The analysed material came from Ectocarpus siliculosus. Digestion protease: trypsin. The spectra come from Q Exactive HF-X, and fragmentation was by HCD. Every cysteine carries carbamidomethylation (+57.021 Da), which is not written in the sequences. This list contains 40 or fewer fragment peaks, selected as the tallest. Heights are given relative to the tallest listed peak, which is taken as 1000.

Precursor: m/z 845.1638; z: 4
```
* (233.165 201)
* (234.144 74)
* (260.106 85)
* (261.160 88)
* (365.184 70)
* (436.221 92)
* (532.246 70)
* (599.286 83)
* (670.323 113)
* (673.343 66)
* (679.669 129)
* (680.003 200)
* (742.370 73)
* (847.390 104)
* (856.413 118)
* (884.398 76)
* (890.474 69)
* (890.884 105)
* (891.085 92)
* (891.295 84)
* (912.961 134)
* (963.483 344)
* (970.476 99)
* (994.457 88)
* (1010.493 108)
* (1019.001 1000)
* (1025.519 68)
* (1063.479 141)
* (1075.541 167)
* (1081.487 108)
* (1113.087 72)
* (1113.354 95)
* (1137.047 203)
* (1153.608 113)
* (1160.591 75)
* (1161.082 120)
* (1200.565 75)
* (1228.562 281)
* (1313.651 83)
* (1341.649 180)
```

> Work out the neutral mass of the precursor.
The neutral mass is 3376.626 Da, from (m/z − 1.00728) × 4.

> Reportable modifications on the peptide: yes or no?
Yes, modified as follows: methylation on R2.

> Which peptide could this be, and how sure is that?
  MR[+14.0157]VTQGCFSFLPDLSDDQIKQQVAYAMSK (99%)

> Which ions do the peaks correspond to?
internal FL-CO (233.165), y2 (234.144), internal FL (261.160), y3 (365.184), y4 (436.221), b9-H2O^2 (532.246), y5 (599.286), y6 (670.323), y18^3 (679.669), y18^3 M+1 (680.003), b7 (847.390), y15^2 (856.413), y16^2 (912.961), y17^2 (970.476), b8 (994.457), y18-NH3^2 (1010.493), y18^2 (1019.001), b9-H2O (1063.479), y19^2 (1075.541), b9 (1081.487), y10 (1153.608), a10 (1200.565), b10 (1228.562), a11 (1313.651), b11 (1341.649)

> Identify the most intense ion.
At m/z 1019.001 the ion is y18^2, which denotes the last 18 residues (PDLSDDQIKQQVAYAMSK), charge 2+.

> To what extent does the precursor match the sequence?
Theoretical m/z 845.1636; mass error +0.2 ppm.

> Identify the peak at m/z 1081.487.
The ion b9 gives the peak at m/z 1081.487; it corresponds to the first 9 residues (MRVTQGCFS), charge 1+.